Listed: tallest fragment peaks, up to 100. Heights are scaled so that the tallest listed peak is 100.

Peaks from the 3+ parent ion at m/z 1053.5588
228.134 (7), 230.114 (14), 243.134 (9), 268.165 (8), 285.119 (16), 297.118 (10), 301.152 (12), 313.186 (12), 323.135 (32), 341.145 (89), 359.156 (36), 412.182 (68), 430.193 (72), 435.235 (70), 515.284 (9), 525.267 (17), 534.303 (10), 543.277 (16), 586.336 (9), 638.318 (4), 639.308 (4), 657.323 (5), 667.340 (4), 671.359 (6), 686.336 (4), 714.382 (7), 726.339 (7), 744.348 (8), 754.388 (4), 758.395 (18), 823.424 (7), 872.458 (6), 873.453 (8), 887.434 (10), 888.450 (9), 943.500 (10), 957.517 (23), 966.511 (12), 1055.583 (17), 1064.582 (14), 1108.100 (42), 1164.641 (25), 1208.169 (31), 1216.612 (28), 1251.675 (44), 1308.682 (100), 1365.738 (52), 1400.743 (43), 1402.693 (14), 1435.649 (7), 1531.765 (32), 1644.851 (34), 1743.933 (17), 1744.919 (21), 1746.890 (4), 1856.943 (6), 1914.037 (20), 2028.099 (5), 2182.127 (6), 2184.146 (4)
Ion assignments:
mz,ion
435.24,y3
534.30,y4
671.36,y5
758.40,y6
887.43,y7
1216.61,y10
1400.74,y12
1531.77,y13
1644.85,y14
1743.93,y15
872.46,y15²⁺
1914.04,y17
957.52,y17²⁺
1064.58,y19²⁺
1108.10,y20²⁺
1164.64,y21²⁺
1208.17,y22²⁺
1251.68,y23²⁺
1308.68,y24²⁺
359.16,b3
430.19,b4
543.28,b5
657.32,b6
744.35,b7
1055.58,y19-H2O²⁺
341.15,b3-H2O
412.18,b4-H2O
525.27,b5-H2O
639.31,b6-H2O
726.34,b7-H2O
515.28,a5
228.13,int. IN
230.11,int. TQ
301.15,int. TQA
313.19,int. QAI
Suggested sequence: ETQAINSSLSTLGLVIMALSNKESHVPYR
Conf.: 99%
Competing matches: none
PTMs: none
Theoretical neutral mass: 3157.6441 Da
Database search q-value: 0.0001
Observed mass: 3157.655 Da

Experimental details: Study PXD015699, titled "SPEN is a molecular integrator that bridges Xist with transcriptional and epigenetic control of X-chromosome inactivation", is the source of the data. The specimen is from Mus musculus. Nuclear extracts from 50 million cells, sonication and Benzonase digestion, overnight GFP-trap magnetic agarose immunoprecipitation, five washes. Experimental condition: material: nuclear extract; extract: GFP-trap immunoprecipitate. The enzyme used for digestion was trypsin. The measurements used Q Exactive HF-X as the mass spectrometer and HCD for fragmentation.